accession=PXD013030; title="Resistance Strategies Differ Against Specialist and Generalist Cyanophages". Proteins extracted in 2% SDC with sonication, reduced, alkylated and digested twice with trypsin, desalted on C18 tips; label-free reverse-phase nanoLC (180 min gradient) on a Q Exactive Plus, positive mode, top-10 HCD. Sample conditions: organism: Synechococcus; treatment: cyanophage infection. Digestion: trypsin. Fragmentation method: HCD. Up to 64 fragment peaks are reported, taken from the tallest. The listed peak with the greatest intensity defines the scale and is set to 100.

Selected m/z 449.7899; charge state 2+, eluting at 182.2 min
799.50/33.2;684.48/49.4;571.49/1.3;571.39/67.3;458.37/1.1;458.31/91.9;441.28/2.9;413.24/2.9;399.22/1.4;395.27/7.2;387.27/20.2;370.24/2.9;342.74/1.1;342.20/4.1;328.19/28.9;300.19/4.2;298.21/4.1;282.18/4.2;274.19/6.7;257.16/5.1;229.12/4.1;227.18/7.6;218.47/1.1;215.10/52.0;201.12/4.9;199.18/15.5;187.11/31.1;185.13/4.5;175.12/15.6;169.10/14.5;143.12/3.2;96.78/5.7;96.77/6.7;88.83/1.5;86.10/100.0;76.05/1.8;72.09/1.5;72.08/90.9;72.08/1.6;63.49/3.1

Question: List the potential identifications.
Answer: DLVLAIVR
Estimated confidence: confident, 99%

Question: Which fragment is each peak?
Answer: [(72.08, "imm(V)"), (86.10, "imm(L/I)"), (175.12, "y1"), (185.13, "int(LA)"), (201.12, "a2"), (229.12, "b2"), (257.16, "y2-NH3"), (274.19, "y2"), (298.21, "int(LAI)"), (300.19, "a3"), (328.19, "b3"), (370.24, "y3-NH3"), (387.27, "y3"), (458.31, "y4"), (571.39, "y5")]